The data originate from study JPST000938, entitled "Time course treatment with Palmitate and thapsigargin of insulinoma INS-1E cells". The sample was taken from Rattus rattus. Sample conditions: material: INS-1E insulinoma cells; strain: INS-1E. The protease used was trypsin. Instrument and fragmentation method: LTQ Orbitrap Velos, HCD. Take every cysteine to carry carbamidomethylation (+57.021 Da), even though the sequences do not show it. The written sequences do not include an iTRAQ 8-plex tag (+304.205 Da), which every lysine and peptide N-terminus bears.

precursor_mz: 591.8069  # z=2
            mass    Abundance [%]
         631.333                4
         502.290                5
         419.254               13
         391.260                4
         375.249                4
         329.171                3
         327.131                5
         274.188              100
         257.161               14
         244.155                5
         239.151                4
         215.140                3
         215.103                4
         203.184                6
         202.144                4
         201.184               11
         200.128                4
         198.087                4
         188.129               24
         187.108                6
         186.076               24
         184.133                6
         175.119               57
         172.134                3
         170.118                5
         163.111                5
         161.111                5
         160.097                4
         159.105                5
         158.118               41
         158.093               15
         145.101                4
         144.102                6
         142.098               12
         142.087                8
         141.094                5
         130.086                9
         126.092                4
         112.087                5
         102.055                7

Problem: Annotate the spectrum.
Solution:
102.055,imm. E
112.087,imm. R-NH3
158.093,y1-NH3
175.119,y1
187.108,VD-CO internal
215.103,VD internal
257.161,y2-NH3
274.188,y2
391.260,a1
419.254,b1
502.290,b2-CH4SO
631.333,b3-CH4SO

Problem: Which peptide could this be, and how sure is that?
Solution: NM(ox)EVDVR (99%)

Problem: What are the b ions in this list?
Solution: b1.

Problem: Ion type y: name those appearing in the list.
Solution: y1 and y2.

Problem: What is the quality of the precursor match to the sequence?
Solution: The mass error is -2.1 ppm, as the calculated m/z is 591.8081.

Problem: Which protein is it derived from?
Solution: Sphingosine-1-phosphate lyase 1 (Sgpl1, Q8CHN6, Rattus norvegicus), residues 264 to 270.